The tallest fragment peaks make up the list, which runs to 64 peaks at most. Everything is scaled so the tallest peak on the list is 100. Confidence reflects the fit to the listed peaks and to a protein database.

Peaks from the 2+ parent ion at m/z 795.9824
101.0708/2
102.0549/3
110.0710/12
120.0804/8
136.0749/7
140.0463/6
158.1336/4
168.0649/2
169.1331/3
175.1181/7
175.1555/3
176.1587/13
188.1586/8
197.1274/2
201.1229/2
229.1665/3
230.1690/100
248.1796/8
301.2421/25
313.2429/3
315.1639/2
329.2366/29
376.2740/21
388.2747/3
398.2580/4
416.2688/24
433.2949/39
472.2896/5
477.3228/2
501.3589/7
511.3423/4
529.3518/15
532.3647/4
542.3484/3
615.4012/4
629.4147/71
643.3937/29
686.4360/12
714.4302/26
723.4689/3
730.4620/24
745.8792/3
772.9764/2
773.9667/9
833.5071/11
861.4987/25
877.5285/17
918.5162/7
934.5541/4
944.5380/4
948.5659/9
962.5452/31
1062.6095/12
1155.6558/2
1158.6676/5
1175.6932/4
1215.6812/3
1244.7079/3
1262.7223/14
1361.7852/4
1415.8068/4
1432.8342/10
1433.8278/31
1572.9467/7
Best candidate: [TMT6plex]-VSLNAFTPVGK[TMT6plex], almost certain
Elemental formula: C68[13C]8H125N15[15N]2O19
Calculated mass: 1589.9547 Da
Matched intensity: 77%
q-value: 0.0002
Neutral mass: 1589.950 Da
Residues the ladder does not order: none
Annotation: [(230.1690, "tag ion"), (629.4147, "y_4"), (433.2949, "y_2"), (962.5452, "b_7"), (329.2366, "b_1"), (643.3937, "b_4"), (714.4302, "b_5"), (301.2421, "a_1"), (861.4987, "b_6"), (730.4620, "y_5"), (416.2688, "b_2"), (376.2740, "y_1"), (877.5285, "y_6"), (529.3518, "b_3"), (1262.7223, "y_10"), (686.4360, "a_5"), (1062.6095, "y_8"), (833.5071, "a_6"), (948.5659, "y_7"), (120.0804, "F immonium"), (501.3589, "a_3"), (1158.6676, "b_9"), (532.3647, "y_3"), (511.3423, "b_3-H2O"), (1175.6932, "y_9"), (934.5541, "a_7"), (615.4012, "a_4"), (398.2580, "b_2-H2O"), (944.5380, "b_7-H2O"), (1215.6812, "b_10"), (1244.7079, "y_10-H2O"), (169.1331, "int. PV-CO"), (388.2747, "a_2"), (201.1229, "int. SL"), (315.1639, "int. SLN"), (197.1274, "int. PV")]

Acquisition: Sampled organism(s): Nematostella vectensis. The protein sample was treated with trypsin for digestion. Instrument used: Q Exactive.